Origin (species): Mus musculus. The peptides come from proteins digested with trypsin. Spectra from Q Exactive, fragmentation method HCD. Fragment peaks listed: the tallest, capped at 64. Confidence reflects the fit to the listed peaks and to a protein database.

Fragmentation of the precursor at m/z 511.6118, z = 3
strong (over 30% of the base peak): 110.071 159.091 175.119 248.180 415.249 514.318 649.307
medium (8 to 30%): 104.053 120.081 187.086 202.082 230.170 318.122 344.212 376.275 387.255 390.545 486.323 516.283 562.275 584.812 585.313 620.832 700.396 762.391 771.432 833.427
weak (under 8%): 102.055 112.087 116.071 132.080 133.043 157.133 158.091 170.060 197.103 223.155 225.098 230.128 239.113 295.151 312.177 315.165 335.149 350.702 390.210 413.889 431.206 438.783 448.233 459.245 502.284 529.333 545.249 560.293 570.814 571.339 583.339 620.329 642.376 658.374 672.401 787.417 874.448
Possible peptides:
1) [+229.1629]-NAVWALSNLC[+57.0215]R (prob. 99%)
Intensity explained: 55% | Bond coverage: 10 of 10
Identified fragments:
y1+ 175.12
y2+ 335.15
y3+ 448.23
y4+ 562.28
y5+ 649.31
y6+ 762.39
y7+ 833.43
b1+ 344.21
b2+ 415.25
b3+ 514.32
b4+ 700.40
b5+ 771.43
y1-NH3+ 158.09
y2-NH3+ 318.12
y3-NH3+ 431.21
y4-NH3+ 545.25
a2+ 387.26
a3+ 486.32
a4+ 672.40
SN internal 202.08
LSN internal 315.17
immonium R-NH3 112.09
immonium C(cam) 133.04
immonium W 159.09
cleaved tag 230.17